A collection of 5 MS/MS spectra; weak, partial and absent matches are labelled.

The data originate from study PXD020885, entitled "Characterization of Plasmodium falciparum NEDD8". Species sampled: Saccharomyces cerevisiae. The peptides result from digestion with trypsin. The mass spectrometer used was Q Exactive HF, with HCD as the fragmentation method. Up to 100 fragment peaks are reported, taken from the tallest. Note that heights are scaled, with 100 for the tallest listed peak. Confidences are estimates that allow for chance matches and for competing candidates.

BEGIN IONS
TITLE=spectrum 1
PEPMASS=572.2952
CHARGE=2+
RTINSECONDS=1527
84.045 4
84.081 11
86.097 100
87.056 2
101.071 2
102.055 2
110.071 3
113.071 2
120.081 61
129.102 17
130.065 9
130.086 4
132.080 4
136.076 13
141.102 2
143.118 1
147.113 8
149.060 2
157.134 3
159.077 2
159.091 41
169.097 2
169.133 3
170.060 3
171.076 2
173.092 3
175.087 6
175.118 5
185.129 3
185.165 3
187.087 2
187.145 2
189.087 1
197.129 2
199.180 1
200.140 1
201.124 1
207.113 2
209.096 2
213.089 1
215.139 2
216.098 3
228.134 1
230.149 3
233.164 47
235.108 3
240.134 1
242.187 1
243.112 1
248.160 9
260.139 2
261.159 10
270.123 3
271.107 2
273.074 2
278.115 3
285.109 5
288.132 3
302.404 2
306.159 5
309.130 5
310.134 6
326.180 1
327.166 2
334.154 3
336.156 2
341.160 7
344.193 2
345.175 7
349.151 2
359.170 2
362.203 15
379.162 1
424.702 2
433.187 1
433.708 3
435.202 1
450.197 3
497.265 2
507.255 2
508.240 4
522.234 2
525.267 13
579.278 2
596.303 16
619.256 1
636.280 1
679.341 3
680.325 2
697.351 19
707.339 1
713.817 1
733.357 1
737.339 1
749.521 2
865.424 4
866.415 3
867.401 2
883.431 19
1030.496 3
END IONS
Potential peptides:
1) IFWTAYNTK: confident
Error: -0.2 ppm; Source protein: Long-chain-fatty-acid--CoA ligase 1 (FAA1, P30624); Protein positions: 389-397; Residues whose order the peaks leave open: none
Marked peaks: 147.113 [y(1)] | 248.160 [y(2)] | 362.203 [y(3)] | 525.267 [y(4)] | 596.303 [y(5)] | 697.351 [y(6)] | 883.431 [y(7)] | 1030.496 [y(8)] | 261.159 [b(2)] | 129.102 [y(1)-H2O] | 130.086 [y(1)-NH3] | 230.149 [y(2)-H2O] | 344.193 [y(3)-H2O] | 345.175 [y(3)-NH3] | 507.255 [y(4)-H2O] | 508.240 [y(4)-NH3] | 579.278 [y(5)-NH3] | 679.341 [y(6)-H2O] | 680.325 [y(6)-NH3] | 865.424 [y(7)-H2O] | 433.708 [y(7)-NH3++] | 233.164 [a(2)] | 173.092 [TA internal] | 207.113 [AY-CO internal] | 216.098 [NT internal] | 235.108 [AY internal] | 260.139 [WT-CO internal] | 270.123 [WT-H2O internal] | 278.115 [YN internal] | 288.132 [WT internal] | 306.159 [FW-CO internal] | 334.154 [FW internal] | 336.156 [TAY internal] | 341.160 [WTA-H2O internal] | 349.151 [AYN internal] | 359.170 [WTA internal] | 379.162 [YNT internal] | 435.202 [FWT internal] | 450.197 [TAYN internal] | 522.234 [WTAY internal] | 84.081 [Imm-K-NH3] | 86.097 [Imm-L/I] | 87.056 [Imm-N] | 120.081 [Imm-F] | 136.076 [Imm-Y] | 159.091 [Imm-W]

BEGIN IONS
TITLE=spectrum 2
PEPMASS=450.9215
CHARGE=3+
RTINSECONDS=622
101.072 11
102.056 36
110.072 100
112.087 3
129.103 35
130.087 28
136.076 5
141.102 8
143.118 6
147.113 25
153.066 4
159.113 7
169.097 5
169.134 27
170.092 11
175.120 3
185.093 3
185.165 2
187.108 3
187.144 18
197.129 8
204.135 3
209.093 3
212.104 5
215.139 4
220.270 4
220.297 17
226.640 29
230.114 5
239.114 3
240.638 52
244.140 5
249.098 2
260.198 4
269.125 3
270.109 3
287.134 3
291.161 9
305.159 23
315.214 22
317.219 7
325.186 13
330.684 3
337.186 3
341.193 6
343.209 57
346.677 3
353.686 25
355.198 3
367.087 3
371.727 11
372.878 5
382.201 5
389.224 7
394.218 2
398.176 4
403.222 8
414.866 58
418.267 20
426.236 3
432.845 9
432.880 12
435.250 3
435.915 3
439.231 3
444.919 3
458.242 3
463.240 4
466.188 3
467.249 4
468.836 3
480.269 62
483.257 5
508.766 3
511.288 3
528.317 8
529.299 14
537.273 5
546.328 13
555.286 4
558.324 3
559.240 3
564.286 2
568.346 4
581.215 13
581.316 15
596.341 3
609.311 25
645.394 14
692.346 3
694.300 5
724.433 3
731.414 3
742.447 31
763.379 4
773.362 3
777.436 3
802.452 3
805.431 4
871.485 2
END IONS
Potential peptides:
1) RSVHEPVQTGLK: confident
Error: +0.8 ppm; Source protein: ATP synthase subunit alpha, mitochondrial (ATP1, P07251); Protein positions: 177-188; Residues whose order the peaks leave open: R1-S2
Marked peaks: 147.113 [y(1)] | 260.198 [y(2)] | 317.219 [y(3)] | 159.113 [y(3)++] | 418.267 [y(4)] | 546.328 [y(5)] | 645.394 [y(6)] | 742.447 [y(7)] | 371.727 [y(7)++] | 871.485 [y(8)] | 244.140 [b(2)] | 343.209 [b(3)] | 480.269 [b(4)] | 240.638 [b(4)++] | 609.311 [b(5)] | 305.159 [b(5)++] | 353.686 [b(6)++] | 805.431 [b(7)] | 403.222 [b(7)++] | 467.249 [b(8)++] | 129.103 [y(1)-H2O] | 130.087 [y(1)-NH3] | 528.317 [y(5)-H2O] | 529.299 [y(5)-NH3] | 724.433 [y(7)-H2O] | 463.240 [b(4)-NH3] | 394.218 [b(7)-H2O++] | 458.242 [b(8)-H2O++] | 508.766 [b(9)-H2O++] | 315.214 [a(3)] | 581.316 [a(5)] | 777.436 [a(7)] | 444.919 [precursor-H2O+++] | 169.097 [SV-H2O internal] | 169.134 [PV-CO internal] | 187.108 [SV internal] | 197.129 [PV internal] | 212.104 [QT-H2O internal] | 230.114 [QT internal] | 269.125 [QTG-H2O internal] | 287.134 [QTG internal] | 325.186 [PVQ internal] | 426.236 [PVQT internal] | 483.257 [PVQTG internal] | 596.341 [PVQTGL internal] | 101.072 [Imm-Q] | 102.056 [Imm-E] | 110.072 [Imm-H] | 112.087 [Imm-R-NH3]

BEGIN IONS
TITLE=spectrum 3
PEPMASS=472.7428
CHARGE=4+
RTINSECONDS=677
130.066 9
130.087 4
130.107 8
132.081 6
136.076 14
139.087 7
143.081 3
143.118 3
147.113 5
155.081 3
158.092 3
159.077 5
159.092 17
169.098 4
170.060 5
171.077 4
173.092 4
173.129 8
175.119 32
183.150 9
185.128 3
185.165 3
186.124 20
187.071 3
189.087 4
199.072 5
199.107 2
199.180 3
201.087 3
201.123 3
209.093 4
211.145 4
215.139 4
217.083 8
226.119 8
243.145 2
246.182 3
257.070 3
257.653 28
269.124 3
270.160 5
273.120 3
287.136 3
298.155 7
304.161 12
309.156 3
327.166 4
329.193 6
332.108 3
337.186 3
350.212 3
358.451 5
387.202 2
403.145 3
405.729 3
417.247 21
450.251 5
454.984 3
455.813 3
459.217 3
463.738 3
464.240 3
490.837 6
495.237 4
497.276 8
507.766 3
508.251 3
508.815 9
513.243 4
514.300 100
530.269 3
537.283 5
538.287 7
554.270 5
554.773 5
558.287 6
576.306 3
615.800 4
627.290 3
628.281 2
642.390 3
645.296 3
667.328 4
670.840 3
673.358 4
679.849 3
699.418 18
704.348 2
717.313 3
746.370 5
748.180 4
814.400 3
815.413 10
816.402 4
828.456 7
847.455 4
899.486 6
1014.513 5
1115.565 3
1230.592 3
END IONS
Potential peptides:
1) KWTNKDTDAEGKPLER: confident
Error: -3.5 ppm; Source protein: Elongation factor 2 (EFT1, P32324); Protein positions: 256-271; Residues whose order the peaks leave open: K1-W2, T3-N4
Marked peaks: 175.119 [y(1)] | 304.161 [y(2)] | 417.247 [y(3)] | 514.300 [y(4)] | 257.653 [y(4)++] | 642.390 [y(5)] | 699.418 [y(6)] | 350.212 [y(6)++] | 828.456 [y(7)] | 899.486 [y(8)] | 450.251 [y(8)++] | 1014.513 [y(9)] | 507.766 [y(9)++] | 1115.565 [y(10)] | 558.287 [y(10)++] | 1230.592 [y(11)] | 615.800 [y(11)++] | 679.849 [y(12)++] | 158.092 [b(2)++] | 530.269 [b(4)] | 387.202 [b(6)++] | 495.237 [b(8)++] | 287.136 [y(2)-NH3] | 497.276 [y(4)-NH3] | 405.729 [y(7)-H2O++] | 670.840 [y(12)-H2O++] | 298.155 [b(2)-NH3] | 513.243 [b(4)-NH3] | 159.077 [DA-CO internal] | 173.092 [AE-CO internal] | 183.150 [PL-CO internal] | 186.124 [GK internal] | 187.071 [DA internal] | 189.087 [DT-CO internal] | 199.072 [DT-H2O internal] | 201.087 [AE internal] | 211.145 [PL internal] | 217.083 [DT internal] | 243.145 [NK internal] | 332.108 [DTD internal] | 403.145 [DTDA internal] | 459.217 [TNKD internal] | 159.092 [Imm-W]

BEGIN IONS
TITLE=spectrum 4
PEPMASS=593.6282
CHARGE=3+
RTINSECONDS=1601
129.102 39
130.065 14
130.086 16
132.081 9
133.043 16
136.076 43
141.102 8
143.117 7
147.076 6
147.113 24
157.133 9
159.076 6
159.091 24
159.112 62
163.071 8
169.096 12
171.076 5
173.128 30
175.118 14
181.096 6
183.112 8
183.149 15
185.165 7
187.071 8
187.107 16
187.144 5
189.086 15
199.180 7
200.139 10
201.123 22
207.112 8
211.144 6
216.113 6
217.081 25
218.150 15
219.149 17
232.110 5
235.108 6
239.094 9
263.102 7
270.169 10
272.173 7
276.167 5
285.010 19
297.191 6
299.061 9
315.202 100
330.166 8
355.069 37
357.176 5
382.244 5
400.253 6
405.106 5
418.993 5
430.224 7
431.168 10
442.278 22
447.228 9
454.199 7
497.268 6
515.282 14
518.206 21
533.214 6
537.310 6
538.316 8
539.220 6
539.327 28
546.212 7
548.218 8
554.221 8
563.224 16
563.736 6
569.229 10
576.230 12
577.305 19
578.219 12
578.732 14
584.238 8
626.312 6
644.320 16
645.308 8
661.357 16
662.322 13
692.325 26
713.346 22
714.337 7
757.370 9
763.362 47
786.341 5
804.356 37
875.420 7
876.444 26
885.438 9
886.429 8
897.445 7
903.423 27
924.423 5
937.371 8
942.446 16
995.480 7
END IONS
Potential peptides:
1) KATVDEC[+57.0215]VLADFDPAK: confident
Error: +4.0 ppm; Source protein: Mitochondrial protein import protein MAS5 (YDJ1, P25491); Protein positions: 364-379; Residues whose order the peaks leave open: K1-A2, T3-V4
Marked peaks: 147.113 [y(1)] | 218.150 [y(2)] | 315.202 [y(3)] | 430.224 [y(4)] | 577.305 [y(5)] | 692.325 [y(6)] | 763.362 [y(7)] | 876.444 [y(8)] | 200.139 [b(2)] | 400.253 [b(4)] | 515.282 [b(5)] | 644.320 [b(6)] | 804.356 [b(7)] | 903.423 [b(8)] | 129.102 [y(1)-H2O] | 130.086 [y(1)-NH3] | 201.123 [y(2)-NH3] | 297.191 [y(3)-H2O] | 183.112 [b(2)-NH3] | 382.244 [b(4)-H2O] | 497.268 [b(5)-H2O] | 626.312 [b(6)-H2O] | 786.341 [b(7)-H2O] | 405.106 [DEC[+57.0215] internal] | 133.043 [Imm-C(cam)]

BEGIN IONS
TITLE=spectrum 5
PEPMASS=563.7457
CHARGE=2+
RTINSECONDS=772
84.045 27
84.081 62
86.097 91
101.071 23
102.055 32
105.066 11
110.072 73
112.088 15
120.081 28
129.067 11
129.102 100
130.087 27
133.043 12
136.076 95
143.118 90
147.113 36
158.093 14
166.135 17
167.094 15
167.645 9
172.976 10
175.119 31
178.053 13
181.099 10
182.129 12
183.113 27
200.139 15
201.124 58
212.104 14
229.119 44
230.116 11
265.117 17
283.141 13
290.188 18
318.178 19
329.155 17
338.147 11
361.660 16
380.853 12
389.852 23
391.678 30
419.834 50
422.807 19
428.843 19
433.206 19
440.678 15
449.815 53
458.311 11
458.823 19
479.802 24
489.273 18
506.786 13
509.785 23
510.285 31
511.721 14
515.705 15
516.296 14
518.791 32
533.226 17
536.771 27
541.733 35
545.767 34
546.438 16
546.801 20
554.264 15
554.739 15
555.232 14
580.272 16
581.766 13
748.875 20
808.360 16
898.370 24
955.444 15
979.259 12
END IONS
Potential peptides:
1) VEASC[+57.0215]FDGNK: leaning
Marked peaks: 147.113 [y(1)] | 318.178 [y(3)] | 433.206 [y(4)] | 580.272 [y(5)] | 898.370 [y(8)] | 229.119 [b(2)] | 129.102 [y(1)-H2O] | 130.087 [y(1)-NH3] | 201.124 [a(2)] | 554.739 [precursor-H2O++] | 555.232 [precursor-NH3++] | 84.045 [Imm-E-H2O] | 84.081 [Imm-K-NH3] | 102.055 [Imm-E] | 120.081 [Imm-F] | 133.043 [Imm-C(cam)]